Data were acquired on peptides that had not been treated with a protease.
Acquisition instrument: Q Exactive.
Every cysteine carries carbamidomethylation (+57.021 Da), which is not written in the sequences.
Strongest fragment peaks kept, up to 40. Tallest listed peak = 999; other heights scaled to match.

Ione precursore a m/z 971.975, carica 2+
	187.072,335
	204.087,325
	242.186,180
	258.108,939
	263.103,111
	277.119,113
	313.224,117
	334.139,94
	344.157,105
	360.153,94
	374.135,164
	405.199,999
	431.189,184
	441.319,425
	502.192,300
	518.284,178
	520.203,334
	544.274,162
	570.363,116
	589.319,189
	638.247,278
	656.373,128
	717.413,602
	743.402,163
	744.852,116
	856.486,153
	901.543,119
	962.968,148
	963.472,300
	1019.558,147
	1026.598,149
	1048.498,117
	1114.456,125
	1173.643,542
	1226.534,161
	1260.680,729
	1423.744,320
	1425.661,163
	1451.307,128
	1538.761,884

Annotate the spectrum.
GE internal at 187.072; IK internal at 242.186; b3 at 258.108; FD internal at 263.103; EF internal at 277.119; AIK internal at 313.224; GEF internal at 334.139; GSQA internal at 344.157; SGSQ internal at 360.153; y3 at 405.199; KALK internal at 441.319; b5-H2O at 502.192; y4 at 518.284; b5 at 520.203; y5 at 589.319; y6 at 717.413; y8 at 901.543; precursor-H2O^2+ at 962.968; precursor-H2O^2+ 13C at 963.472; y11 at 1173.643; b12 at 1226.534; y12 at 1260.680; y13 at 1423.744; b14 at 1425.661; b15 at 1538.761

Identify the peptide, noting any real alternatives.
- AGEFDYSGSQAIKALKEE, probability 0.99

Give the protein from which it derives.
Multifunctional protein CAD (Cad, B2RQC6, Mus musculus), residues 409 to 426.

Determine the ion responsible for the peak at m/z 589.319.
m/z 589.319 is due to y5, that is, the last 5 residues (ALKEE), charge 1+.

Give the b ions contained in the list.
b3, b5, b12, b14 and b15.

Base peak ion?
The identity of the m/z 405.199 peak is y3: the last 3 residues (KEE), charge 1+.